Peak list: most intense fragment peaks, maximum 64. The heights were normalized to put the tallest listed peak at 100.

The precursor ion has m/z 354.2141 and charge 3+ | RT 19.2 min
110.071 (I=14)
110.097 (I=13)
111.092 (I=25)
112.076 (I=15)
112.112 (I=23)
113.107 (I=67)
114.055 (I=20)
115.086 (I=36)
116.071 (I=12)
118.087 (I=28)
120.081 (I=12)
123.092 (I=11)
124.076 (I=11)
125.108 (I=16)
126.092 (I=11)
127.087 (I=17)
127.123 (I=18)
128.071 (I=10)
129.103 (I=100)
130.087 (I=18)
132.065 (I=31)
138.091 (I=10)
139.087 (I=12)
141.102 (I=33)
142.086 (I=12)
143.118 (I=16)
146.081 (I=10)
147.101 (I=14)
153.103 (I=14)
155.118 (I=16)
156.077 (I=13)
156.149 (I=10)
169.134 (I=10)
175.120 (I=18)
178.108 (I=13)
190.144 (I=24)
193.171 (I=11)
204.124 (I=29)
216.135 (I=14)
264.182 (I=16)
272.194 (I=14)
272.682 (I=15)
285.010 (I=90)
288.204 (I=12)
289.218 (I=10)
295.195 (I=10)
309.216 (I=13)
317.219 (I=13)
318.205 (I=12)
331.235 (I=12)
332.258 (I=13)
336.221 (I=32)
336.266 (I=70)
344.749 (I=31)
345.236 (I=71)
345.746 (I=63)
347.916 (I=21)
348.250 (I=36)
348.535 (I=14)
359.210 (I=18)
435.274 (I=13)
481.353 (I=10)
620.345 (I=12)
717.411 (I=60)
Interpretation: KSKPGQFIR [strong]
Mods: none
Calculated monoisotopic mass: 1059.6189 Da
Error: +1.5 ppm
Explained intensity: 12%
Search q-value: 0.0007
Protein: Na(+)/H(+) exchange regulatory cofactor NHE-RF1 (NHERF1, O14745)
Order taken from the database: K1-S2, G5-Q6
Peak identities:
- 120.081: Imm-F
- 175.120: y1
- 216.135: b2
- 288.204: y2
- 348.535: precursor-NH3^3
- 359.210: y6^2
- 435.274: y3
- 620.345: y5
- 717.411: y6

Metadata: Sample from Homo sapiens. Recorded for this sample: strain: BT245; material: cells; genotype: H3K27M knockout (mutant H3F3A allele disrupted); health: diffuse midline glioma, H3K27-altered; treatment: untreated; medium: tumour stem medium; extract: HLA class I immunoprecipitation (W6/32). Digestion protocol: none (no protease). The spectra come from Orbitrap Exploris 480, and fragmentation was by HCD.